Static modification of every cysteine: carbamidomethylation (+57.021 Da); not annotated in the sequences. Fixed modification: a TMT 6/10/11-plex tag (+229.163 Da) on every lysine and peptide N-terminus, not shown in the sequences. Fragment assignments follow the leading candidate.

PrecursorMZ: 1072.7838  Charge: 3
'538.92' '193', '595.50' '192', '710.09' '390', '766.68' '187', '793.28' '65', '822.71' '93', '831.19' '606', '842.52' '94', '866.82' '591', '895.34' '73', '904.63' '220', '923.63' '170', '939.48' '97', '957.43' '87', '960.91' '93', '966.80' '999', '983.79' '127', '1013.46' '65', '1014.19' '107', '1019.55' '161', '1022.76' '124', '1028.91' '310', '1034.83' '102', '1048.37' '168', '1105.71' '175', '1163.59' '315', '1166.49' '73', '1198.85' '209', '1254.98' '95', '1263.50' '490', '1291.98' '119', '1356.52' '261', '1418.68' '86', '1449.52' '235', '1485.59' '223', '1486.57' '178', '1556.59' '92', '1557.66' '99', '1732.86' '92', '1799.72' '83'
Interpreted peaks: 966.80 b24+++, 831.19 b12++, 866.82 b13++, 1263.50 b20++, 710.09 b10++, 1028.91 b25+++, 1356.52 b22++, 1449.52 b24++, 1485.59 y13, 904.63 b22+++, 1198.85 b19++, 538.92 b7++, 595.50 b8++, 766.68 b11++, 1486.57 y13 isotope, 1105.71 b17++, 923.63 b23+++, 1048.37 b16++ or a7, 983.79 b15++, 1291.98 b21++, 1014.19 y18++, 1557.66 y14 isotope, 939.48 b6, 842.52 b20+++, 1556.59 y14, 957.43 y17++, 1418.68 b10
Call: DMMANFHLNDLEAPHEDDAEGEGEWD
Match confidence: confident, 99%
Runners-up: none close
Mass error: +0.3 ppm | Intensity explained: 82% | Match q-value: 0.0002 | Protein match: Ribosome quality control complex subunit TCF25 (TCF25, Q9BQ70) | Residues: 651-676 | Observed mass: 3215.330 Da | Residues the ladder does not order: D1-F6, P14-H15, E16-D17, D18-A19

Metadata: Organism(s): Homo sapiens. Conditions of this sample: run type: fraction series; strain: Jurkat; material: cells; health: T-cell acute lymphoblastic leukemia cell line; time: 4 hours; tmt channels: vehicle (DMSO) x3, ALV1 1 µM, ALV2 1 µM; fraction: 22. Proteins were proteolysed with trypsin. Spectra were recorded on Orbitrap Fusion Lumos using CID fragmentation. Fragment tolerance: 0.5 m/z.